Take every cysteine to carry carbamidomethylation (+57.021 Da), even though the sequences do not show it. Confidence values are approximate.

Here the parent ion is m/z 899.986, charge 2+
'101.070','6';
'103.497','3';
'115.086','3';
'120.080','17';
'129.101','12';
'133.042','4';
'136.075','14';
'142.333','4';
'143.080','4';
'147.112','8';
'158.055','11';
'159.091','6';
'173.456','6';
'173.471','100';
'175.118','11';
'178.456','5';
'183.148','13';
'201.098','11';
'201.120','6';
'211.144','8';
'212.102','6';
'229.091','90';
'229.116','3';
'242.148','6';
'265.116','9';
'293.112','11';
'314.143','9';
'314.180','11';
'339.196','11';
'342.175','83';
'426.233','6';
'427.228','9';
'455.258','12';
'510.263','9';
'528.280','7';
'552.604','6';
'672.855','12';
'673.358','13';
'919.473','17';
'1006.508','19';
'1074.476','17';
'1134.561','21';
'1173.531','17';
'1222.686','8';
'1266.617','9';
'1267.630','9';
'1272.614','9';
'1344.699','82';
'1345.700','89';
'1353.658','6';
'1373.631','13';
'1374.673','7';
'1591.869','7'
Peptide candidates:
* [+43.0058]-GGAILPIQSPAVTTTSSR (prob. 40%)
Identified fragments: 229.091 (b_3); 1345.700 (y_13 M+1); 342.175 (b_4); 1344.699 (y_13); 1134.561 (y_11); 1006.508 (y_10); 919.473 (y_9); 673.358 (y_13++ M+1); 183.148 (LP-CO internal); 672.855 (y_13++); 455.258 (b_5); 158.055 (b_2); 314.180 (a_4); 201.098 (a_3); 175.118 (y_1); 211.144 (LP internal); 242.148 (IQ internal); 426.233 (PIQS internal); 201.120 (VT internal); 101.070 (imm. Q)

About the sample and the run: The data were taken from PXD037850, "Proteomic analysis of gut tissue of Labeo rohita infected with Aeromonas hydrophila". The specimen is from Labeo rohita. Recorded for this sample: material: intestine tissue; treatment: vehicle (PBS injection); time: 48 hours post infection. Peptides were produced with trypsin as the protease. Instrument = Orbitrap Fusion; fragmentation = HCD.